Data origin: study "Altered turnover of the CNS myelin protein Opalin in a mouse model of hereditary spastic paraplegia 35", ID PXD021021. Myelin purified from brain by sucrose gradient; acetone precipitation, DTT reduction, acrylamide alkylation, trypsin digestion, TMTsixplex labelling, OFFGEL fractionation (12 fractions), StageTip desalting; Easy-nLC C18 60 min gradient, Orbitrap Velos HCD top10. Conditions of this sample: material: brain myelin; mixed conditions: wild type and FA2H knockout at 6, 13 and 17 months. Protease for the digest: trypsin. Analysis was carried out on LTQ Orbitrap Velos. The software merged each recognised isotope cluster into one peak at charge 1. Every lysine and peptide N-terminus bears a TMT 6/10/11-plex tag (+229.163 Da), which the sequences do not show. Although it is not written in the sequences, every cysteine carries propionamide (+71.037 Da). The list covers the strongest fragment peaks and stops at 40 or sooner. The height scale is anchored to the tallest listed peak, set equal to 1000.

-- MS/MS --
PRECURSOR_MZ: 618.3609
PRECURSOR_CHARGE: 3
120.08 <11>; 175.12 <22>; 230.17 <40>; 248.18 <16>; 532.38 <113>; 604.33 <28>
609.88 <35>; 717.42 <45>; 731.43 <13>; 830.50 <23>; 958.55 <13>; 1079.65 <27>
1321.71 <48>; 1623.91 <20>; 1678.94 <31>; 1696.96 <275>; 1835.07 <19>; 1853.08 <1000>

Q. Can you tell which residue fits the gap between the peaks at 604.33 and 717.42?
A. The residue mass of leucine or isoleucine (L/I) is 113.08, which matches the gap of 113.09.

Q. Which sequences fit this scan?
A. SCLLLQFTDKR
Certainty: 99%
Could also be: n/a

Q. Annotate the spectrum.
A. y1 +R (175.12), y2 +K (532.38), b3 +SCL (604.33), b4 +L (717.42), b5 +L (830.50), b6 +Q (958.55), b9 +FTD (1321.71), y4-NH3 (731.43), parent (1853.08), immonium F (120.08), tag ion (230.17)

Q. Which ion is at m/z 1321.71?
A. That peak, m/z 1321.71, is b9: the first 9 residues (SCLLLQFTD), charge 1+.

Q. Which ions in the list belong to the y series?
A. y1 and y2.

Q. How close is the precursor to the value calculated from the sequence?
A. Theory gives m/z 618.3622; the error is then -2.0 ppm.

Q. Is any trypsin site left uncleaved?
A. Missed cleavage count: 1; located after K10.